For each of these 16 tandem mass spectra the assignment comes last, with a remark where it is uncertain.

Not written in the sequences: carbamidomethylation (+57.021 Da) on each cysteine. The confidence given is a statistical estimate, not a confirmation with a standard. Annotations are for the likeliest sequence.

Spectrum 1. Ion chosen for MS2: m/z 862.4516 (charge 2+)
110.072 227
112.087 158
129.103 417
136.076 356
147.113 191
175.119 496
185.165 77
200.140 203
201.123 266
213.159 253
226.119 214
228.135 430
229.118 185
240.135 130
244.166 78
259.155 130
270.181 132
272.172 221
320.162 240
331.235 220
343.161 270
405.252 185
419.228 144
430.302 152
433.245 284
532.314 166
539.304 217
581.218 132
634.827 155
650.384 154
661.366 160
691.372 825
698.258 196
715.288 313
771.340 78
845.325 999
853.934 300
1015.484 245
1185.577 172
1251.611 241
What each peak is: y1 +R = 175.119, y4 +HLN = 539.304, y8 = 1015.484, y10++ +PR = 634.827, y11++ +I = 691.372, b2 +NL = 228.135, b3 +D = 343.161, b10 = 1185.577, y10-NH3 = 1251.611, a2 = 200.140, p-NH3++ = 853.934, internal-LD-CO = 201.123, internal-LD = 229.118, imm. H = 110.072, imm. R-NH3 = 112.087, imm. Y = 136.076
Peptide candidates:
1. NLDIPRPSYEHLNR - 90%
Bond coverage: 6 of 13
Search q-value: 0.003

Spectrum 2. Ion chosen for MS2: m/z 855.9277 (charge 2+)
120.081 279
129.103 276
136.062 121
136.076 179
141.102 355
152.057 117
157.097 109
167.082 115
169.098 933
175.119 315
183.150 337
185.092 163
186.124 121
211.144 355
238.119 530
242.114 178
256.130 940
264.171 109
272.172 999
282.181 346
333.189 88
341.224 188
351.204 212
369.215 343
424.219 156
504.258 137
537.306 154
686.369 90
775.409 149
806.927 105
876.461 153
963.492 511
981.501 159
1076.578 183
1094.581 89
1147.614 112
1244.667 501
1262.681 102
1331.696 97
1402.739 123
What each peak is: y1 +R = 175.119, y2 +P = 272.172, b2 +IP = 211.144, b3 +A = 282.181, b4 +S = 369.215, b6 +PA = 537.306, y4-H3PO4 = 504.258, y7-H3PO4 = 775.409, y8-H3PO4 = 876.461, y9-H3PO4 = 963.492, y10-H3PO4 = 1076.578, y11-H3PO4 = 1147.614, y12-H3PO4 = 1244.667, y13-H3PO4 = 1331.696, y14-H3PO4 = 1402.739, b3-H2O = 264.171, b4-H2O = 351.204, a2 = 183.150, internal-PA-CO = 141.102, internal-SP-CO = 157.097, internal-SP-H2O = 167.082, internal-PA = 169.098, internal-SP = 185.092, internal-PAS-H2O = 238.119, internal-PAS = 256.130, internal-PASPA = 424.219, imm. Y = 136.076
Peptide candidates:
1. IPASPAISTSALYS[+79.9663]PR - 99%
Bond coverage: 6 of 15

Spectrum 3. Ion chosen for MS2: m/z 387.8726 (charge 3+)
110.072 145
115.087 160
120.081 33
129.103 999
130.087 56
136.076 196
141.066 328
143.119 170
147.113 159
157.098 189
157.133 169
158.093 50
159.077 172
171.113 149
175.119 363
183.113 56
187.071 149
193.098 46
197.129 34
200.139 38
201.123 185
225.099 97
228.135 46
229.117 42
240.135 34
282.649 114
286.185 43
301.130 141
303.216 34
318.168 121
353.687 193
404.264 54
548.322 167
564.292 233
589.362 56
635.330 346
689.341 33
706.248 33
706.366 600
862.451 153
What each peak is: y1 +R = 175.119, y2 +K = 303.216, y3 +T = 404.264, y4 +C = 564.292, y4++ = 282.649, y5 +A = 635.330, y5++ = 318.168, y6 +A = 706.366, y6++ = 353.687, y8 +GV = 862.451, b2 +AD = 187.071, y1-NH3 = 158.093, y2-NH3 = 286.185, y6-NH3 = 689.341, a2 = 159.077, internal-GV-CO = 129.103, internal-LG-CO = 143.119, internal-GV = 157.098, internal-LG = 171.113, internal-DL-CO = 201.123, internal-GVA = 228.135, internal-DL = 229.117
Peptide candidates:
1. ADLGVAACTKR - 99%
Bond coverage: 8 of 10
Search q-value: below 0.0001

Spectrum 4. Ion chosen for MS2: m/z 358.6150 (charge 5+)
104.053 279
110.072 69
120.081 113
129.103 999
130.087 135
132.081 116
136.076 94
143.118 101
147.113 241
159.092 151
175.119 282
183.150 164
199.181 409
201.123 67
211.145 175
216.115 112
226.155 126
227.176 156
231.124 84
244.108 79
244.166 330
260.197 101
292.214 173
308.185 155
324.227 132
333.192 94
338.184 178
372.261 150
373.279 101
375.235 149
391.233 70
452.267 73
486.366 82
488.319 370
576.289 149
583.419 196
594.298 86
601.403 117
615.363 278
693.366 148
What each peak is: y1 +K = 147.113, y2 +P = 244.166, y3 +K = 372.261, y5 +GW = 615.363, y5++ = 308.185, b5 = 594.298, b6 +V = 693.366, y1-H2O = 129.103, y1-NH3 = 130.087, y2-H2O = 226.155, b5-H2O = 576.289, b6-H2O++ = 338.184, imm. H = 110.072, imm. W = 159.092
Peptide candidates:
1. VNDKHVILGVVGWKPK - 90%
Bond coverage: 6 of 15
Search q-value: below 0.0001

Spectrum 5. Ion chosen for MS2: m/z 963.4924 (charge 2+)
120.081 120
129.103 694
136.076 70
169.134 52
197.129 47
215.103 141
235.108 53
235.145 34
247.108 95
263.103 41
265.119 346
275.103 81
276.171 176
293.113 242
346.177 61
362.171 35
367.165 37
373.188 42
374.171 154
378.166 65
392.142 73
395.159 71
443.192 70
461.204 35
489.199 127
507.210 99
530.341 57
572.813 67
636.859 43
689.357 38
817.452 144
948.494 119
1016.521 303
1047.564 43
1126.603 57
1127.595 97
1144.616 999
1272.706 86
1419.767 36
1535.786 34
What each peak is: y4 = 530.341, y7 +GTE = 817.452, y8 +M = 948.494, y9 +V = 1047.564, y10 +P = 1144.616, y10++ = 572.813, y11 +K = 1272.706, y11++ = 636.859, y12 +F = 1419.767, b2 +EY = 293.113, b4 +VD = 507.210, y1-H2O = 129.103, y10-H2O = 1126.603, y10-NH3 = 1127.595, b2-H2O = 275.103, b3-H2O = 374.171, b4-H2O = 489.199, a2 = 265.119, internal-PV-CO = 169.134, internal-PV = 197.129, internal-VD = 215.103, internal-DF-CO = 235.108, internal-DF = 263.103, internal-FK = 276.171, internal-VDF = 362.171, internal-YVD = 378.166, imm. F = 120.081, imm. Y = 136.076
Peptide candidates:
1. EYVDFKPVMGTELNRK - 99%
Bond coverage: 8 of 15
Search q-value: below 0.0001

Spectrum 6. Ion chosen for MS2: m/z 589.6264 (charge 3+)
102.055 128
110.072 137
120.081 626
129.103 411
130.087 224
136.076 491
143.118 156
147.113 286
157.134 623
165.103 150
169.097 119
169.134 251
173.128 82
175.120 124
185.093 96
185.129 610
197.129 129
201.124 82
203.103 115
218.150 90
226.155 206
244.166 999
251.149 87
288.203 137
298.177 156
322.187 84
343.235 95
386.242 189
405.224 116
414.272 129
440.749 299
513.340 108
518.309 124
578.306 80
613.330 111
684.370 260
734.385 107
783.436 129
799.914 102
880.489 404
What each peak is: y1 +K = 147.113, y2 +P = 244.166, y3 +V = 343.235, y4 +A = 414.272, y5 +V = 513.340, b2 +TT = 203.103, y1-H2O = 129.103, y1-NH3 = 130.087, y2-H2O = 226.155, b2-H2O = 185.093, b3-H2O = 298.177, imm. E = 102.055, imm. Y = 136.076
Peptide candidates:
1. TTLCTVEGDNYVAVPK - 90%
Bond coverage: 6 of 15
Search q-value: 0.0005

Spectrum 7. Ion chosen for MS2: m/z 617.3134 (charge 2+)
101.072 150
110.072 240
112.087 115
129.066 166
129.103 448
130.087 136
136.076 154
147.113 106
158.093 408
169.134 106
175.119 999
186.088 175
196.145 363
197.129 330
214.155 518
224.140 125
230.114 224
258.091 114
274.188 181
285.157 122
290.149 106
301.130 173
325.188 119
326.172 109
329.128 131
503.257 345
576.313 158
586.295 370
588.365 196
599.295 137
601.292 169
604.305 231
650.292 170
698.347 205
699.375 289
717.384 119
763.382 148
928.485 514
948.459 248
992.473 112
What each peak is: y1 +R = 175.119, y2 +D = 290.149, y5 +GGV = 503.257, y6 +M[+15.9949] = 650.292, y7 +L = 763.382, y9 +TQ = 992.473, y1-NH3 = 158.093, y6-CH4SO = 586.295, y7-CH4SO = 699.375, y9-CH4SO = 928.485, b2-H2O = 224.140, b3-H2O = 325.188, b3-NH3 = 326.172, a1 = 101.072, a2 = 214.155, imm. R-NH3 = 112.087
Peptide candidates:
1. QITQLM[+15.9949]GGVDR - 99%
Bond coverage: 6 of 10
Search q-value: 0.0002

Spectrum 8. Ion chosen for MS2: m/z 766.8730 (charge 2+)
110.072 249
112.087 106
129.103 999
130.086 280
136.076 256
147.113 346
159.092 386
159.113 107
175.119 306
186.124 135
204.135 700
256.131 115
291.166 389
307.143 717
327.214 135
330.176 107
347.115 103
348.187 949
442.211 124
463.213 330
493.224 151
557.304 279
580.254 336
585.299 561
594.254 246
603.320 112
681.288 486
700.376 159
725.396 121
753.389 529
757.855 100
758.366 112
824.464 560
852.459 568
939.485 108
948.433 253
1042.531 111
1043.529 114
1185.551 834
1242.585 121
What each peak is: y1 +K = 147.113, y2 +G = 204.135, y3 +S = 291.166, y4 +G = 348.187, y5 +D = 463.213, y6 +M = 594.254, y7 +S = 681.288, y10 +PAV = 948.433, b3 +LGR = 327.214, b5 +EE = 585.299, b7 +PA = 753.389, b8 +V = 852.459, b9 +S = 939.485, b11 +MD = 1185.551, b12 +G = 1242.585, y1-H2O = 129.103, y1-NH3 = 130.086, y2-H2O = 186.124, y4-H2O = 330.176, a5 = 557.304, a7 = 725.396, a8 = 824.464, p-NH3++ = 758.366, imm. R-NH3 = 112.087
Peptide candidates:
1. LGREEPAVSMDGSGK - 99%
Bond coverage: 10 of 14
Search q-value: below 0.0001

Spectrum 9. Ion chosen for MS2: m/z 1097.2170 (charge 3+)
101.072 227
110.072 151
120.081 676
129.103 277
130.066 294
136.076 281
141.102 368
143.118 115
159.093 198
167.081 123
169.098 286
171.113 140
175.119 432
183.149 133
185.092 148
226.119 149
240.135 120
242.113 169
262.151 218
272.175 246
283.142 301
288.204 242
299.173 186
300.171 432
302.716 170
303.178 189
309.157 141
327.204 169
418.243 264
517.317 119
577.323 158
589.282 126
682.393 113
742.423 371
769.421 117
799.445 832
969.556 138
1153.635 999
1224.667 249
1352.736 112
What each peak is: y1 +R = 175.119, y2 +S = 262.151, y4 +GV = 418.243, y5 +V = 517.317, y8 +PGA = 742.423, y9 +G = 799.445, y11 +GI = 969.556, y13 +PS = 1153.635, y13++ = 577.323, y14 +A = 1224.667, y15 +Q = 1352.736, b2 +IW = 300.171, b5 +MSA = 589.282, a2 = 272.175, internal-PA-CO = 141.102, internal-LG-CO = 143.118, internal-PS-H2O = 167.081, internal-PA = 169.098, internal-LG = 171.113, internal-PS = 185.092, internal-PGA = 226.119, internal-PSG = 242.113, internal-NPA = 283.142, internal-AIN = 299.173, internal-AVGV = 327.204, imm. Q = 101.072, imm. F = 120.081, imm. W = 159.093
Peptide candidates:
1. IWMSAINPASFAS[+79.9663]PTLGLQAPSGIGPGAVGVSR - 60%
2. IWMSAINPASFASPT[+79.9663]LGLQAPSGIGPGAVGVSR - 15%
3. IWMSAINPAS[+79.9663]FASPTLGLQAPSGIGPGAVGVSR - 15%

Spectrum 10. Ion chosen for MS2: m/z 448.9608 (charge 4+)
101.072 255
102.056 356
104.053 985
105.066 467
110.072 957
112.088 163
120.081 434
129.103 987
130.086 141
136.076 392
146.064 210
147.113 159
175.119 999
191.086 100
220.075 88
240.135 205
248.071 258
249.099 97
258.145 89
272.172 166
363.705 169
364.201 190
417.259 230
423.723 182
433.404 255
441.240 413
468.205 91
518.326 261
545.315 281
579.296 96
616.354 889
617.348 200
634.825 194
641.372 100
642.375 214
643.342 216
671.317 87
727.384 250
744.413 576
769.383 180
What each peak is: y1 +R = 175.119, y3 +NK = 417.259, y4 +Q = 545.315, y5 +A = 616.354, y6 +Q = 744.413, y7++ +H = 441.240, y9++ +FE = 579.296, y10++ +K = 643.342, y6-NH3 = 727.384, y6-NH3++ = 364.201, y10-NH3++ = 634.825, a2 = 191.086, internal-SC-CO = 220.075, internal-EK-H2O = 240.135, internal-SC = 248.071, internal-EK = 258.145, imm. Q = 101.072, imm. E = 102.056, imm. M = 104.053, imm. H = 110.072, imm. R-NH3 = 112.088, imm. F = 120.081
Peptide candidates:
1. MSCEKFEHQAQNKR - 99%
Bond coverage: 8 of 13
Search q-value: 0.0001

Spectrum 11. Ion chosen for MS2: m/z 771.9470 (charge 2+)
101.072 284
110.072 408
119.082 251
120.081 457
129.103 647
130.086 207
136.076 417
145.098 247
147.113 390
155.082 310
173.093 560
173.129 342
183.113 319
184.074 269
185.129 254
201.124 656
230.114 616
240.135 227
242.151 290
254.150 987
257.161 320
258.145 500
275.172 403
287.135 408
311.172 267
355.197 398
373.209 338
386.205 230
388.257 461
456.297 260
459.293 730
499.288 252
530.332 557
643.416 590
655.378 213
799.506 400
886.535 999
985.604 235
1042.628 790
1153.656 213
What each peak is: y1 +K = 147.113, y2 +Q = 275.172, y3 +L = 388.257, y4 +A = 459.293, y5 +A = 530.332, y6 +L = 643.416, y8 +GV = 799.506, y9 +S = 886.535, y10 +V = 985.604, y11 +G = 1042.628, b2 +AT = 173.093, b4 +VT = 373.209, y1-H2O = 129.103, y1-NH3 = 130.086, y2-H2O = 257.161, y2-NH3 = 258.145, y12-NH3 = 1153.656, b2-H2O = 155.082, b3-H2O = 254.150, b4-H2O = 355.197, a2 = 145.098, internal-TV-CO = 173.129, internal-TV-H2O = 183.113, internal-LA = 185.129, internal-TV = 201.124, internal-TQ = 230.114, internal-LQ = 242.151, internal-TQG = 287.135, internal-VTQG = 386.205, imm. Q = 101.072
Peptide candidates:
1. ATVTQGVSGVLAALQK - 99%
Bond coverage: 12 of 15
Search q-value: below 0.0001

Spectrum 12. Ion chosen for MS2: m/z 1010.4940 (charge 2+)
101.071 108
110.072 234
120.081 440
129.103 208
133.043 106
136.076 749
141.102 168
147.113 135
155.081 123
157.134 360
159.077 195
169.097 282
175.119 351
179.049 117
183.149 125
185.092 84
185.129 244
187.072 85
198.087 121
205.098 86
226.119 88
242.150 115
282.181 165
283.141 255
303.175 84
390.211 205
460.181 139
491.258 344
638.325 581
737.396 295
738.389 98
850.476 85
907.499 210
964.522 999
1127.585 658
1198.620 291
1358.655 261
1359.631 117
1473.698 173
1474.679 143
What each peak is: y1 +R = 175.119, y2 +Q = 303.175, y3 +S = 390.211, y4 +T = 491.258, y5 +F = 638.325, y6 +V = 737.396, y7 +L = 850.476, y8 +G = 907.499, y9 +G = 964.522, y10 +Y = 1127.585, y11 +A = 1198.620, y12 +C = 1358.655, b2 +AI = 185.129, b3 +G = 242.150, a2 = 157.134, internal-GT = 159.077, internal-GF = 205.098, imm. Q = 101.071, imm. F = 120.081, imm. C(cam) = 133.043, imm. Y = 136.076
Peptide candidates:
1. AIGTGFDCAYGGLVFTSQR - 90%
Bond coverage: 14 of 18
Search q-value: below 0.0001

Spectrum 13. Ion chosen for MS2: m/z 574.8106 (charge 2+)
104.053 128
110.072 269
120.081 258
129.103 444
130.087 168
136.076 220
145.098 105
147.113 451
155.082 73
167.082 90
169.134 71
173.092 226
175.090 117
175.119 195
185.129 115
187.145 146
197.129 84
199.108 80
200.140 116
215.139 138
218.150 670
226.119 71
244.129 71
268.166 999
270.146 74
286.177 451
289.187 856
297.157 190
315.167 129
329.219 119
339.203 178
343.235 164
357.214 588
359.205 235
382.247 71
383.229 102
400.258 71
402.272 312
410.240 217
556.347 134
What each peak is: y1 +K = 147.113, y3 +PV = 343.235, y1-H2O = 129.103, y1-NH3 = 130.087, a2 = 175.090, imm. M = 104.053, imm. F = 120.081
Peptide candidates:
1. MANFTLGAPVK - 60%
2. KAQM[+15.9949]SNIAAAK - 5%

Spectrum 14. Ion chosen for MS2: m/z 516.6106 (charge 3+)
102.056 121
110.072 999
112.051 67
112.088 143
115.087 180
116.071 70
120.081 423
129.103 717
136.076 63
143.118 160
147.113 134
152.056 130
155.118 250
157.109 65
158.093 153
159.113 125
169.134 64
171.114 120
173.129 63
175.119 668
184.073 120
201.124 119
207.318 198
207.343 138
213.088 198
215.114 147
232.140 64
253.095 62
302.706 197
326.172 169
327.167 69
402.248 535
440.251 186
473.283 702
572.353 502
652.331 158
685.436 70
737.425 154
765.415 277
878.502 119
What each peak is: y1 +R = 175.119, y2 +G = 232.140, y4 +GI = 402.248, y5 +A = 473.283, y6 +V = 572.353, y7 +L = 685.436, b2 +SL = 201.124, y1-H2O = 157.109, y1-NH3 = 158.093, y2-NH3 = 215.114, b4-H3PO4 = 327.167, b5-H3PO4 = 440.251, b7-H3PO4 = 652.331, b8-H3PO4 = 765.415, b9-H3PO4 = 878.502, a2 = 173.129, internal-GL-CO = 143.118, internal-GL = 171.114, internal-PD = 213.088, internal-LPD = 326.172, imm. R-NH3 = 112.088
Peptide candidates:
1. SLS[+79.9663]GLPDILVAGIGR - 85%
2. S[+79.9663]LSGLPDILVAGIGR - 15%
Bond coverage: 7 of 14
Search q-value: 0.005

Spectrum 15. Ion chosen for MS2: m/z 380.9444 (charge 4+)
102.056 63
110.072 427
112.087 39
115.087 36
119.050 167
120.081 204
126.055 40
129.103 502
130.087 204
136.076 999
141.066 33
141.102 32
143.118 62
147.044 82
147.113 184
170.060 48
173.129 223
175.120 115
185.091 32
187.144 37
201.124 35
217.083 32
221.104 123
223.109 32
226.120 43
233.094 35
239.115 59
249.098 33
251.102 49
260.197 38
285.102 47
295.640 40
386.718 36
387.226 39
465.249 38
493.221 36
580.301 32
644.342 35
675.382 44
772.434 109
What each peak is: y1 +K = 147.113, y6 = 675.382, y7 +P = 772.434, y7++ = 386.718, b2 +YS = 251.102, y1-H2O = 129.103, y1-NH3 = 130.087, b2-H2O = 233.094, b4-H2O = 493.221, a2 = 223.109, internal-SI-CO = 173.129, internal-PS = 185.091, internal-SI = 201.124, internal-HT-H2O = 221.104, internal-HT = 239.115, internal-M[+15.9949]H = 285.102, imm. H = 110.072, imm. R-NH3 = 112.087, imm. Y = 136.076
Peptide candidates:
1. YSIM[+15.9949]HTPSTRPSK - 90%
Bond coverage: 4 of 12
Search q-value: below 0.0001

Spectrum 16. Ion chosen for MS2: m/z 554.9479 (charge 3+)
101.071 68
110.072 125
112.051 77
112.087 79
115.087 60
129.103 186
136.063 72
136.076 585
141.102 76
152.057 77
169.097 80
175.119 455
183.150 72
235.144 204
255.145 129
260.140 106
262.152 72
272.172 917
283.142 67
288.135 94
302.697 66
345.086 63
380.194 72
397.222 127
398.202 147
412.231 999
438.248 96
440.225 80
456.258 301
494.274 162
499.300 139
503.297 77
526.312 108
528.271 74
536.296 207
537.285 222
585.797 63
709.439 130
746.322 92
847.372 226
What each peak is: y1 +R = 175.119, y4 +PNI = 499.300, y6 +PL = 709.439, imm. Q = 101.071, imm. R-NH3 = 112.087
Peptide candidates:
1. RGSTKQES[+79.9663]PLPNIR - 55%

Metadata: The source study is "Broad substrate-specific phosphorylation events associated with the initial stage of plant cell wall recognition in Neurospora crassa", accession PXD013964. Material from Neurospora crassa was analysed. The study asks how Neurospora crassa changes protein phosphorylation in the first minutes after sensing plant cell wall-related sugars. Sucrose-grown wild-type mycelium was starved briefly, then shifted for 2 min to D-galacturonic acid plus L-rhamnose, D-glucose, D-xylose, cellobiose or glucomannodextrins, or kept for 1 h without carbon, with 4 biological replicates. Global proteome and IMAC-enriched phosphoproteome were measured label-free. Protein digestion was performed with trypsin. The data come from Q Exactive.